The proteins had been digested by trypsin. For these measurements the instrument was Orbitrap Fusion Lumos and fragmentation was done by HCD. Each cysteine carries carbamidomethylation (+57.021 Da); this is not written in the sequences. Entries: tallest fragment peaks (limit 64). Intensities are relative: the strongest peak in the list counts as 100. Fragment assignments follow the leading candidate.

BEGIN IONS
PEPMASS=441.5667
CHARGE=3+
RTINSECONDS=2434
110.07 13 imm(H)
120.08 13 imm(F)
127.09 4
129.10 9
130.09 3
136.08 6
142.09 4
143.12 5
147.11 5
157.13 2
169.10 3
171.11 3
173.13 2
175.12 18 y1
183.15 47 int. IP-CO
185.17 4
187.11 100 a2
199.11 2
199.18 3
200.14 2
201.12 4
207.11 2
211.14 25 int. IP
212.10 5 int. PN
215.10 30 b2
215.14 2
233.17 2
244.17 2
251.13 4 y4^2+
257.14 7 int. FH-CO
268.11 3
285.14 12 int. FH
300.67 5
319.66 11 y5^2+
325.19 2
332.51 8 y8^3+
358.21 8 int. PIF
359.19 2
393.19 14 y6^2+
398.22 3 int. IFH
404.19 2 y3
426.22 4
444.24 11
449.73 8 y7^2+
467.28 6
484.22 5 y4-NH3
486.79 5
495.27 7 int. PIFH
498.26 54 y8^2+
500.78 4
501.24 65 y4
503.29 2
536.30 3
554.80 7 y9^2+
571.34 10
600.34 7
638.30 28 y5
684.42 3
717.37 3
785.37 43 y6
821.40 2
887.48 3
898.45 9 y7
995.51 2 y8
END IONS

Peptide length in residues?
The peptide is 11 residues long.

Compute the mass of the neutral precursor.
A neutral mass of 1321.678 Da follows from (m/z − 1.00728) × 3.

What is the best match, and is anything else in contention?
DVIPIFHPNDR
Chance of being right: 99%
Could also be: -